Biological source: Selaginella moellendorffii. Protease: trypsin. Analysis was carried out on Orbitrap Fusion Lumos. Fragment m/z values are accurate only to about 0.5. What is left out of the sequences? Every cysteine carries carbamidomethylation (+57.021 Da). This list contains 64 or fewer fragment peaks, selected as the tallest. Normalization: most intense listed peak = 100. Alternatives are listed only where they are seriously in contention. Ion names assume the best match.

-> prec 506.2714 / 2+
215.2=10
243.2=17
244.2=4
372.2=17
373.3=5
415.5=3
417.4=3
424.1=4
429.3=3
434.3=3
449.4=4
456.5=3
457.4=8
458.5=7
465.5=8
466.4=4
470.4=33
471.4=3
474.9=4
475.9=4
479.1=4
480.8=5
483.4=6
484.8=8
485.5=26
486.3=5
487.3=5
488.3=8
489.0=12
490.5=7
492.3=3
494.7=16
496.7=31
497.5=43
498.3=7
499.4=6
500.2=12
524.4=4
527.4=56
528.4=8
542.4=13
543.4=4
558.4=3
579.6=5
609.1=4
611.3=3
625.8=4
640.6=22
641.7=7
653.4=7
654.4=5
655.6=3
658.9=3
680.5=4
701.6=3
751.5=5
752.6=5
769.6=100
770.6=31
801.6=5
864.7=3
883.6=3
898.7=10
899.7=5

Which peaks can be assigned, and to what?
| m/z | ion |
|---|---|
| 470.4 | y4 |
| 527.4 | y5 |
| 640.6 | y6 |
| 769.6 | y7 |
| 898.7 | y8 |
| 243.2 | b2 |
| 372.2 | b3 |
| 485.5 | b4 |
| 542.4 | b5 |
| 751.5 | y7-H2O |
| 524.4 | b5-H2O |
| 215.2 | a2 |
| 457.4 | a4 |
| 497.5 | prec-H2O^2 |
| 471.4 | y4 isotope |
| 486.3 | b4 isotope |
| 528.4 | y5 isotope |
| 543.4 | b5 isotope |
| 641.7 | y6 isotope |
| 770.6 | y7 isotope |
| 899.7 | y8 isotope |

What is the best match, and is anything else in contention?
IEEIGPPEK
Confidence: 99%
Other contenders: none

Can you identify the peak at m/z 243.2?
m/z: 243.2 | Ion: b2 | Description: the first 2 residues (IE), charge 1+

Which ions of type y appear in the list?
y4, y5, y6, y7 and y8.

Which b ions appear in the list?
b2, b3, b4 and b5.